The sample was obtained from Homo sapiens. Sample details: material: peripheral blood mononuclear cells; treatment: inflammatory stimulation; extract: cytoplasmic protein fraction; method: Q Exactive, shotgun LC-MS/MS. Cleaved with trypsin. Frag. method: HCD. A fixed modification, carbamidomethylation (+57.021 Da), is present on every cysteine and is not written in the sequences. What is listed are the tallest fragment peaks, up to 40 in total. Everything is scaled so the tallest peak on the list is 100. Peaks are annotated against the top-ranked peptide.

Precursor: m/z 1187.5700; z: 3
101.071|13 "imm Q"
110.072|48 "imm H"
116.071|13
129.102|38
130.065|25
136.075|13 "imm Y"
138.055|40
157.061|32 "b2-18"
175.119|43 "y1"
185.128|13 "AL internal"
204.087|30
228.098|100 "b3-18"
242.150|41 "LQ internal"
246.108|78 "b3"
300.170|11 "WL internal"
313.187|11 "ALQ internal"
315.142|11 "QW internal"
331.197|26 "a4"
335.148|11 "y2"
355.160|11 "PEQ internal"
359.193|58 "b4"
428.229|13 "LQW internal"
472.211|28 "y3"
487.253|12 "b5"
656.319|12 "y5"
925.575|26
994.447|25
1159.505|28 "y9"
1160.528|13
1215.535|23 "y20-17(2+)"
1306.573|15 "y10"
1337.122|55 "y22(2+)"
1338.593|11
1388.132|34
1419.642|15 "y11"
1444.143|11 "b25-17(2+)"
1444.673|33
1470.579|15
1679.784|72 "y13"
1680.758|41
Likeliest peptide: SSALQWLTPEQTSGKEHPYLFSQCQAIHCR as its M+1 isotope [85%]; or something unlisted [15%]
Modified residues: only the fixed ones
Chemical formula: C155H235N45O48S2
Intensity explained: 70%
Backbone bonds with an ion: 12 of 29
From protein: Leukotriene A-4 hydrolase (LTA4H, P09960)
Protein's organism: Homo sapiens